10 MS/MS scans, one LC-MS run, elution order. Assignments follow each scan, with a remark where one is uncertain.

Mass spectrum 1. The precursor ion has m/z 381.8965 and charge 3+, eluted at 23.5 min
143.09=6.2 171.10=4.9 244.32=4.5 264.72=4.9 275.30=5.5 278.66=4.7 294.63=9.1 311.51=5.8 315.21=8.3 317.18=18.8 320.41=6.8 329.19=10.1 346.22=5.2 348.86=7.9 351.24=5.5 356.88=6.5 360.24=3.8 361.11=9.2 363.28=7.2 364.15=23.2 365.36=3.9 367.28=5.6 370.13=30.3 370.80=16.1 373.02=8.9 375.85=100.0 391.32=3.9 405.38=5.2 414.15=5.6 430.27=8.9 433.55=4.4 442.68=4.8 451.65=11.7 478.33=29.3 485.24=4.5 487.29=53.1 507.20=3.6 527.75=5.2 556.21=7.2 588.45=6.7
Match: AVK(cam)EATGLGLK [0.40] or AVKE(cam)ATGLGLK [0.15] or (cam)-AVKEATGLGLK [0.15]
Same sequence; the site is what is uncertain.
Identified fragments (top candidate): a2 = 143.09, b2 = 171.10, y5++ = 244.32, b5++ = 278.66, y6++ = 294.63, y3 = 317.18, b6++ = 329.19, precursor-H2O+++ = 375.85, y4 = 430.27, b9++ = 442.68, y9-H2O++ = 478.33, b4 = 485.24, y5 or y9++ = 487.29, b5 = 556.21, y6 = 588.45

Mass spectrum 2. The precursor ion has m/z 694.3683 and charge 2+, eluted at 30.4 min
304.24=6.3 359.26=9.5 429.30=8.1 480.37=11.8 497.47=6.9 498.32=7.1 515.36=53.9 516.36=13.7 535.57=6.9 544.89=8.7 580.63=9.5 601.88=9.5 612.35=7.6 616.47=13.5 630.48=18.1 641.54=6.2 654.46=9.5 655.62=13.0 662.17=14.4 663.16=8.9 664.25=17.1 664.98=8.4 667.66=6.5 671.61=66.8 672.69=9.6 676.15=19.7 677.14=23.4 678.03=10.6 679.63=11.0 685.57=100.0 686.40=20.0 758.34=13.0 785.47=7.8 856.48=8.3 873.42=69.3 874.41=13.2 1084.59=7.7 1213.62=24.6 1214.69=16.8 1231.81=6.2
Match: (cam)-KNESLEDALRR [0.60] or K(cam)NESLEDALRR [0.30]
Same sequence; the site is what is uncertain.
Identified fragments (top candidate): b3 = 429.30, y8++ = 480.37, y4-H2O = 497.47, y4 = 515.36, y9++ = 544.89, y10++ = 601.88, y5 = 630.48, precursor-H2O++ = 685.57, b6 = 758.34, b7-NH3 = 856.48, b7 = 873.42, b7 M+1 = 874.41, b10 = 1213.62, b10 M+1 = 1214.69

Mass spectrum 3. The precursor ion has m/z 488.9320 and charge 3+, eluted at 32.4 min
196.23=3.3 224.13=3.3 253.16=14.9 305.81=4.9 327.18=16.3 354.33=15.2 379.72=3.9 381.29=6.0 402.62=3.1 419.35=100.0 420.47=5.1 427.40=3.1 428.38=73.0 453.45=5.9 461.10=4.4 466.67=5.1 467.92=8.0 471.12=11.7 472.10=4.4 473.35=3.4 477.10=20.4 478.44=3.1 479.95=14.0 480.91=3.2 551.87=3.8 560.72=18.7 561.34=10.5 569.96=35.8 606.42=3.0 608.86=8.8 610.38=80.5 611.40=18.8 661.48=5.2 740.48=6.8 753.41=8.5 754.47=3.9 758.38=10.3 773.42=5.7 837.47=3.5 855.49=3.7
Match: (cam)-LRPGEPPTVENAK [0.65]
Identified fragments: b5++ = 305.81, b2 = 327.18, b6++ = 354.33, y7++ = 379.72, y8-H2O++ = 419.35, y8++ = 428.38, y11++ = 569.96, b5 = 610.38, b5 M+1 = 611.40, y6 = 661.48, y7-H2O = 740.48, y7 = 758.38, y8-H2O = 837.47, y8 = 855.49

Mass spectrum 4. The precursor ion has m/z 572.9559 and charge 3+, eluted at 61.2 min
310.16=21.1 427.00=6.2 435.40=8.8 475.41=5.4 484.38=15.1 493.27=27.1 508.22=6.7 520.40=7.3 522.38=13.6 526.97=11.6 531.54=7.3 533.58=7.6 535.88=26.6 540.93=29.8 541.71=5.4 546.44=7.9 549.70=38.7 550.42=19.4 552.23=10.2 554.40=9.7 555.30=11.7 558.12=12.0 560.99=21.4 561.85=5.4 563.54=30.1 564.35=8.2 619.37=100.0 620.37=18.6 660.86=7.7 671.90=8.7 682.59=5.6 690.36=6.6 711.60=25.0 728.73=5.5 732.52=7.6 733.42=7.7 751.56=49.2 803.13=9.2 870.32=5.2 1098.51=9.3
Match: (cam)-THTTKEDDIPSFIR [0.65] or TH(cam)TTKEDDIPSFIR [0.10]
Same sequence; the site is what is uncertain.
Identified fragments (top candidate): y5++ = 310.16, y3 = 435.40, b8-H2O++ = 484.38, b8++ = 493.27, y13+++ = 520.40, y4 = 522.38, b9-H2O++ = 540.93, y9++ = 546.44, b9++ = 549.70, y5 = 619.37, y5 M+1 = 620.37, y11++ = 660.86, y12++ = 711.60, y6 = 732.52, b7 = 870.32, b9 = 1098.51

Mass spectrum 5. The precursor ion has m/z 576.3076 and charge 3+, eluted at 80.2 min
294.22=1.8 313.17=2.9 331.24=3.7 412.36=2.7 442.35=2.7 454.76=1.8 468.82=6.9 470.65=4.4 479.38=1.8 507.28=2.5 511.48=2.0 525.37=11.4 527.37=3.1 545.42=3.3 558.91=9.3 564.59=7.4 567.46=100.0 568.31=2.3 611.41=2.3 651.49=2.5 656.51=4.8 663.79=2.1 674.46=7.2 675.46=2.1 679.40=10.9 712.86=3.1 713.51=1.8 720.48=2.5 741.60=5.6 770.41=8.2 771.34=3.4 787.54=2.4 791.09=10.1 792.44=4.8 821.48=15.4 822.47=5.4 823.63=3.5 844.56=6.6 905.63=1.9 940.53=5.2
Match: (cam)-RPNTDELGLEELGVK [0.35]
Identified fragments: b7++ = 442.35, y5 = 545.42, y6 = 674.46, y6 M+1 = 675.46, b12++ = 712.86, b13++ = 741.60, b6 = 770.41, b6 M+1 = 771.34, y7 = 787.54, b14++ = 791.09, y8 = 844.56, b8 = 940.53

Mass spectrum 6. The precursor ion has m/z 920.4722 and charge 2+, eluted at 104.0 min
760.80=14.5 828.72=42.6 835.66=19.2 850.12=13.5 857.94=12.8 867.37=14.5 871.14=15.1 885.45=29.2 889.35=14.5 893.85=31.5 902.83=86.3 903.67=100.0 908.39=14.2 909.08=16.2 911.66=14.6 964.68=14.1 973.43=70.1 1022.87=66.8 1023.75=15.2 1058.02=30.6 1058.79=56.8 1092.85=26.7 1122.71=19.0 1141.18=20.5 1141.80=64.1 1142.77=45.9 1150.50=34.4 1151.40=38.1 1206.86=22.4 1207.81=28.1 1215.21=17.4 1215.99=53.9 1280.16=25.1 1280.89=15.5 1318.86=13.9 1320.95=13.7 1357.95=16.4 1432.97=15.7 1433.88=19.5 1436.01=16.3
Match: ALGYDIDKEAQ(deam)IDLFK [0.90]
Identified fragments: y14++ = 828.72, y7 = 835.66, precursor-H2O++ = 911.66, y8 = 964.68, y9 = 1092.85, y10 = 1207.81, b12 = 1318.86, y11 = 1320.95, b13 = 1433.88, y12 = 1436.01

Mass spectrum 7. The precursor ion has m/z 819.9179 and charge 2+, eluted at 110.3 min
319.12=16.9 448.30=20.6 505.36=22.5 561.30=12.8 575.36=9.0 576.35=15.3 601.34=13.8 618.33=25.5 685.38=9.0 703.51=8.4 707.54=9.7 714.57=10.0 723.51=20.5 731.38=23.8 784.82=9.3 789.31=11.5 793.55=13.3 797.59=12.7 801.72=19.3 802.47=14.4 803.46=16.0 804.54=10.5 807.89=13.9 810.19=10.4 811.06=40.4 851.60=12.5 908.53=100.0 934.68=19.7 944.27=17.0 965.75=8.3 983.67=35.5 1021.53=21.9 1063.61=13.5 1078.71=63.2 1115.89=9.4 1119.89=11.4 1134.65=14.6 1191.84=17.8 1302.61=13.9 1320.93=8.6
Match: (cam)-FNELGIGQFASVSGR [0.55] or FNE(cam)LGIGQFASVSGR [0.15]
Same sequence; the site is what is uncertain.
Identified fragments (top candidate): b2 or y3 = 319.12, b3 = 448.30, y5 = 505.36, b4 = 561.30, y6 = 576.35, b5-NH3 = 601.34, b5 = 618.33, a6 = 703.51, y7 = 723.51, b6 = 731.38, precursor-H2O++ = 811.06, y8 = 851.60, y9 = 908.53, y10 = 1021.53, b9 = 1063.61, y11 = 1078.71, b10 = 1134.65, y12 = 1191.84

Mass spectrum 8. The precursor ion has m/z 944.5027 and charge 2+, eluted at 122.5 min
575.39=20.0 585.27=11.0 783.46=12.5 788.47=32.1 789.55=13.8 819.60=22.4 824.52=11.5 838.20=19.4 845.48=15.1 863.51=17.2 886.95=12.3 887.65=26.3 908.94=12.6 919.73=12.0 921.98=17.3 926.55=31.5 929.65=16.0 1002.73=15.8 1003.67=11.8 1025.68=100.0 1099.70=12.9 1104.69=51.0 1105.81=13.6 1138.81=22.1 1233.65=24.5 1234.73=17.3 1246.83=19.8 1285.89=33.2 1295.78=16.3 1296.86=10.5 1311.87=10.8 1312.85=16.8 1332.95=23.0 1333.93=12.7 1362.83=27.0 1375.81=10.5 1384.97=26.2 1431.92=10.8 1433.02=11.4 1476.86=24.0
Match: VQ(deam)EVVVEGDINLGQFLK [0.45] or VQEVVVEGDINLGQFLK selected as M+1 [0.10]
Identified fragments (top candidate): y5-NH3 = 575.39, y7 = 819.60, b8-NH3 = 824.52, y10 = 1104.69, y10 M+1 = 1105.81, y11 = 1233.65, y11 M+1 = 1234.73, y12 = 1332.95, y12 M+1 = 1333.93, y13 = 1431.92, y13 M+1 = 1433.02

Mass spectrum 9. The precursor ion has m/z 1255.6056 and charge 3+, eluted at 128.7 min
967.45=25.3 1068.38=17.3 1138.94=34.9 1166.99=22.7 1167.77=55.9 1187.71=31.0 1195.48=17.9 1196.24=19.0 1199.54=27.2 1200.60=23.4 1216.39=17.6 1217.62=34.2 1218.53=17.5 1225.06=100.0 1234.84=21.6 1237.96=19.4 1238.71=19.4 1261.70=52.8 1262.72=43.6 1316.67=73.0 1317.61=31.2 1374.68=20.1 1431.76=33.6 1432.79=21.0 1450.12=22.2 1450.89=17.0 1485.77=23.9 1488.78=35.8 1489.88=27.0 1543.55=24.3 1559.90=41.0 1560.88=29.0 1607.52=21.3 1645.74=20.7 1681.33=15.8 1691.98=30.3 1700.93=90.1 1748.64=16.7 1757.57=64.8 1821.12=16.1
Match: NHIWEDATSYVN(deam)GKEQAFIANIPTEEVFTAPDR selected as M+1 [0.80] or NHIWEDATSYVNGKEQAFIAN(deam)IPTEEVFTAPDR selected as M+1 [0.05]
Identified fragments (top candidate): b8 = 967.45, y20++ or b20++ = 1138.94, y21++ = 1166.99, b21++ = 1195.48, b10-H2O = 1199.54, b10 = 1217.62, b10 M+1 = 1218.53, y22++ = 1225.06, y11 = 1261.70, y11 M+1 = 1262.72, b11 = 1316.67, b11 M+1 = 1317.61, y12 = 1374.68, b12 = 1431.76, b12 M+1 = 1432.79, y26++ = 1450.12, y13 = 1488.78, y13 M+1 = 1489.88, y14 = 1559.90, y14 M+1 = 1560.88, y29++ = 1607.52

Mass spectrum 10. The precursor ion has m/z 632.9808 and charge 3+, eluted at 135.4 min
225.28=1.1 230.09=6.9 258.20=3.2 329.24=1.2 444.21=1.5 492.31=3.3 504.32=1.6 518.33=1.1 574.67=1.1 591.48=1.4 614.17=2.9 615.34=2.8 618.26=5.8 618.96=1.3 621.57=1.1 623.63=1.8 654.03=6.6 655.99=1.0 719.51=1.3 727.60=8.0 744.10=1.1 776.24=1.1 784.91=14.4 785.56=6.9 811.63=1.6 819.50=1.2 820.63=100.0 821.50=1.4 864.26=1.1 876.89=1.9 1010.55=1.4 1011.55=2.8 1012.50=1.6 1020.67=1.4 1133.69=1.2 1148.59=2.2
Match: (cam)-SLADFASLC(cam)FHVPFTK [0.85]
Identified fragments: b2 = 258.20, y4 = 492.31, y10++ = 618.26, y12++ = 727.60, y13++ = 784.91, y14++ = 820.63, y9 = 1148.59

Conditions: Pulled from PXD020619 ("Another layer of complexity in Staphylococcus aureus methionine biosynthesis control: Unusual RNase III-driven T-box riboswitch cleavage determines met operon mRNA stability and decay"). Material from Staphylococcus aureus subsp. aureus str. Newman was analysed. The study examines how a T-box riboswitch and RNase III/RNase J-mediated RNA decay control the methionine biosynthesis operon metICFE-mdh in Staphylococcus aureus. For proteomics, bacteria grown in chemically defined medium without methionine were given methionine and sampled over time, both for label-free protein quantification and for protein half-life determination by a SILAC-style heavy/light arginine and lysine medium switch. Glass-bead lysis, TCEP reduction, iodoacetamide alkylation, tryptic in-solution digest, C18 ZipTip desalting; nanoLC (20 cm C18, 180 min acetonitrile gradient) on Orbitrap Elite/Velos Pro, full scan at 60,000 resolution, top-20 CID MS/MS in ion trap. Sample conditions: strain: Newman; material: cells; medium: chemically defined medium without methionine; treatment: methionine addition after methionine deprivation; dose: 10 mM methionine; time: 60 min after methionine addition; method: Orbitrap Elite, label-free. The proteins had been digested by trypsin. Peptide fragmentation: CID. Fragment tolerance: 0.5 m/z.